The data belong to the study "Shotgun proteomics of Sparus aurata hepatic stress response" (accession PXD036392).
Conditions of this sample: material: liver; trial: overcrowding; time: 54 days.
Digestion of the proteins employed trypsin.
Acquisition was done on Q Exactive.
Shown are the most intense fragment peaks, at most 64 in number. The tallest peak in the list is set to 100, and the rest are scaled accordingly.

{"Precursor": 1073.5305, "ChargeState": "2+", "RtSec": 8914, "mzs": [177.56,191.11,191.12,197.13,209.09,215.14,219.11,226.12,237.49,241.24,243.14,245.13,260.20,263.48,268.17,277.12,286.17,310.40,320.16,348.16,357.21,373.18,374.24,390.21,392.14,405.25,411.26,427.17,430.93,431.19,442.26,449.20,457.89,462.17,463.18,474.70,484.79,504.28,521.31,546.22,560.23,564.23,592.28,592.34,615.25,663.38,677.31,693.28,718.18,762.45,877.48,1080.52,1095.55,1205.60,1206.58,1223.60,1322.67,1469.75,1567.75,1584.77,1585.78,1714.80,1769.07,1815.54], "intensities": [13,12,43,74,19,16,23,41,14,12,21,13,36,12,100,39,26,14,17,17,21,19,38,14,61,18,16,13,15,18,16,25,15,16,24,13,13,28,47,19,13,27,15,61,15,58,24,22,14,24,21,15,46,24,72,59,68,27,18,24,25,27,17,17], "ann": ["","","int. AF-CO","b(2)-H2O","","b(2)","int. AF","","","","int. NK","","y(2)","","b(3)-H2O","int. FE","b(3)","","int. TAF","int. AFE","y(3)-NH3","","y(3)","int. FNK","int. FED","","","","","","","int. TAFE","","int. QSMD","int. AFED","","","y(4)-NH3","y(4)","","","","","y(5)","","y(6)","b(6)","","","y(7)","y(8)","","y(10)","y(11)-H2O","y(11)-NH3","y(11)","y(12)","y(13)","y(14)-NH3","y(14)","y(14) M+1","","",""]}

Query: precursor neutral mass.
It is 2145.046 Da, since (m/z − 1.00728) × 2 gives that value.

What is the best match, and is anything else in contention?
ITAFEDFVQSMDVAAFNKI
Confidence in the match: firm, 99%

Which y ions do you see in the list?
y2, y3, y4, y5, y6, y7, y8, y10, y11, y12, y13 and y14.

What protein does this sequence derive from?
Elongation factor 1-beta (EEF1B2, A0A671YXD7), residues 209 to 227.

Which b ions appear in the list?
b2, b3 and b6.